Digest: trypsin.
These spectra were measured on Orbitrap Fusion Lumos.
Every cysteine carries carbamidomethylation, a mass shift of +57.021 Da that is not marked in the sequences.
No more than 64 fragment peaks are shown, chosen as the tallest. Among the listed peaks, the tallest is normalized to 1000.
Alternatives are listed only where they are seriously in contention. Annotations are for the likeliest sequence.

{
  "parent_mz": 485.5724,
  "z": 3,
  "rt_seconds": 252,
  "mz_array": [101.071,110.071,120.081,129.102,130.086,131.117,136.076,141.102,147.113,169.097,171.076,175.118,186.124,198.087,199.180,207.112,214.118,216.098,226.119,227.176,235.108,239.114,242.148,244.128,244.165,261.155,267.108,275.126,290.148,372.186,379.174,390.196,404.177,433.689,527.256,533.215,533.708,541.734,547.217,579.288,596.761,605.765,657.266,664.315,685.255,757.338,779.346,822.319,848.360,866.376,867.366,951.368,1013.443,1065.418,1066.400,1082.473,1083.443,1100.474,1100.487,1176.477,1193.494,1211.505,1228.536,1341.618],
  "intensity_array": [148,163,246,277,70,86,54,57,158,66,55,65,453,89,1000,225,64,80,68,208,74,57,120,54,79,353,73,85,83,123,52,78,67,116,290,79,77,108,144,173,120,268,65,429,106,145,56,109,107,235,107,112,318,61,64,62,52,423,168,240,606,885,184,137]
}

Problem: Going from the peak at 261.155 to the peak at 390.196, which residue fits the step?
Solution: Subtraction gives 129.041, which matches the residue mass of glutamate (E) (129.043).

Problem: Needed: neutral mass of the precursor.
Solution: A neutral mass of 1453.695 Da follows from (m/z − 1.00728) × 3.

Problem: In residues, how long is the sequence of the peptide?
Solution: Length: 12 residues.

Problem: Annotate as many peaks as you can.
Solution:
199.180: a2
1211.505: y10-NH3
664.315: y5
1100.474: y9
261.155: y2
1013.443: y8
527.256: y4
129.102: y1-H2O
605.765: y10-H2O++
120.081: Imm-F
866.376: y7
207.112: internal-SF-CO
227.176: b2
1228.536: y10
110.071: Imm-H
147.113: y1
101.071: Imm-Q
1341.618: y11
372.186: y3-H2O
242.148: internal-LQ
433.689: y7++
541.734: y9-H2O++
848.360: y7-H2O
198.087: internal-QS-H2O
275.126: internal-HH
216.098: internal-QS
390.196: y3
235.108: internal-SF
267.108: internal-HE
130.086: y1-NH3
1082.473: y9-H2O
239.114: internal-HE-CO
779.346: y6
244.128: y2-NH3
1083.443: y9-NH3

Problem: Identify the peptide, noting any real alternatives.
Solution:
1. LLQSFSDHHENK	near certain